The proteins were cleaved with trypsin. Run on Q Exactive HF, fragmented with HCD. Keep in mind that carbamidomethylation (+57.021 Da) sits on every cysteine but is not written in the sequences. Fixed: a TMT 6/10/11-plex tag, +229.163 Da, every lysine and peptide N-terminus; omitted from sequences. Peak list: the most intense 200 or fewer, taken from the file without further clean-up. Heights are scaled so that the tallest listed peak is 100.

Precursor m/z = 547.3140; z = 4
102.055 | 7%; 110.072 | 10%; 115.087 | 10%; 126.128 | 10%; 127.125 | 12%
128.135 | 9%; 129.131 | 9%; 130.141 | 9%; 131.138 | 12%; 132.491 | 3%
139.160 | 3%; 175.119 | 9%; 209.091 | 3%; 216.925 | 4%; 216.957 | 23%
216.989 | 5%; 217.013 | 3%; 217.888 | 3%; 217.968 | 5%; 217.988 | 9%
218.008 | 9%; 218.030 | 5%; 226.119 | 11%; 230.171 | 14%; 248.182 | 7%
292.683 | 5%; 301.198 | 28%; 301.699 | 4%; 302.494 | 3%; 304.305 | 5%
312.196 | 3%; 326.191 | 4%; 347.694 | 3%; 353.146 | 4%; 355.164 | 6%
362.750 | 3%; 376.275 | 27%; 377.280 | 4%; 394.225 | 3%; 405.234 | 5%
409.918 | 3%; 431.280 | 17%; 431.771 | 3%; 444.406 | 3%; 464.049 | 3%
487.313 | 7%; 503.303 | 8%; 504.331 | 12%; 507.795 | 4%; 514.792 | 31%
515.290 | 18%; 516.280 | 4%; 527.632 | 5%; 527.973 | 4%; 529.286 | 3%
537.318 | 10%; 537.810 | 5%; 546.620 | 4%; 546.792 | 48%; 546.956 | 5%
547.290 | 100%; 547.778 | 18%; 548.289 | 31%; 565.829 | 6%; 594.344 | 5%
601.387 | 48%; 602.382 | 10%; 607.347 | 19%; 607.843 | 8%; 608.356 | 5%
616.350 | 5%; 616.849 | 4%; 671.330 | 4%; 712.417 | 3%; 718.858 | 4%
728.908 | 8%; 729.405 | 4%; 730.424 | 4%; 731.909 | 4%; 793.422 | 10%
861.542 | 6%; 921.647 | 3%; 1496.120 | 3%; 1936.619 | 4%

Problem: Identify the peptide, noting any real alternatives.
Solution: KHHPN(deam)GTPQEPQK
Probability correct: 98%

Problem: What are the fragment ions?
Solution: 102.055 imm. E, 110.072 imm. H, 126.128 tag reporter, 127.125 tag reporter, 128.135 tag reporter, 129.131 tag reporter, 130.141 tag reporter, 131.138 tag reporter, 226.119 int. PQ, 230.171 cleaved tag, 292.683 y3-NH3²⁺, 301.198 y3²⁺, 301.699 y3²⁺+i, 355.164 int. PQE, 362.750 b2²⁺, 376.275 y1, 377.280 y1+i, 431.280 b3²⁺, 487.313 y2-NH3, 504.331 y2, 529.286 b10³⁺, 537.318 b5²⁺, 565.829 b6²⁺, 601.387 y3, 607.347 b7-H2O²⁺, 616.350 b7²⁺, 616.849 b7²⁺+i, 712.417 y4-H2O, 728.908 b9²⁺, 729.405 b9²⁺+i, 730.424 y4, 793.422 b10²⁺, 861.542 b3